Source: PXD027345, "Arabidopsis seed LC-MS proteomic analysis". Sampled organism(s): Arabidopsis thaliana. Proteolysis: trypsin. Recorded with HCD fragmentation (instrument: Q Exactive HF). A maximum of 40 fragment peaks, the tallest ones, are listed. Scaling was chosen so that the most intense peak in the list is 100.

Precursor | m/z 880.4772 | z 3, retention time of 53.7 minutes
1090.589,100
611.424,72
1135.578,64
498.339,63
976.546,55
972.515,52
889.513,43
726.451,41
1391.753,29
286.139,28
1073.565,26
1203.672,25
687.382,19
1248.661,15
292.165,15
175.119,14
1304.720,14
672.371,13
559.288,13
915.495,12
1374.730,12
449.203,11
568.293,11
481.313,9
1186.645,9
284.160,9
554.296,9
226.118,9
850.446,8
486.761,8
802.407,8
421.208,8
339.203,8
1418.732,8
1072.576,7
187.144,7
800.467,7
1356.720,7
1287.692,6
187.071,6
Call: ADVYKPQLGYISTLNSYDLPILR (99%)
Modified residues: none
Elemental formula: C122H191N29O36
Calculated monoisotopic mass: 2638.4007 Da
Explained intensity: 93%
Bond coverage: 17 of 22
Order taken from the database: A1-D2, K5-Q7, P20-L22
Fragment ions:
1090.589,100 "y(9)"
611.424,72 "y(5)"
1135.578,64 "b(10)"
498.339,63 "y(4)"
976.546,55 "y(8)"
972.515,52 "b(9)"
889.513,43 "y(7)"
726.451,41 "y(6)"
1391.753,29 "y(12)"
286.139,28 "b(3)"
1073.565,26 "y(9)-17"
1203.672,25 "y(10)"
687.382,19 "?"
1248.661,15 "b(11)"
292.165,15 "int(YK)"
175.119,14 "y(1)"
1304.720,14 "y(11)"
672.371,13 "int(PQLGYI)"
559.288,13 "b(5)-18"
915.495,12 "b(8)"
1374.730,12 "y(12)-17"
449.203,11 "b(4)"
568.293,11 "b(10)^2+"
481.313,9 "y(4)-17"
1186.645,9 "y(10)-17"
284.160,9 "?"
554.296,9 "?"
226.118,9 "int(PQ)"
850.446,8 "?"
486.761,8 "b(9)^2+"
802.407,8 "b(7)"
421.208,8 "a(4)"
339.203,8 "int(PQL)"
1418.732,8 "b(13)-18"
1072.576,7 "y(9)-18"
187.144,7 "?"
800.467,7 "?"
1356.720,7 "?"
1287.692,6 "y(11)-17"
187.071,6 "b(2)"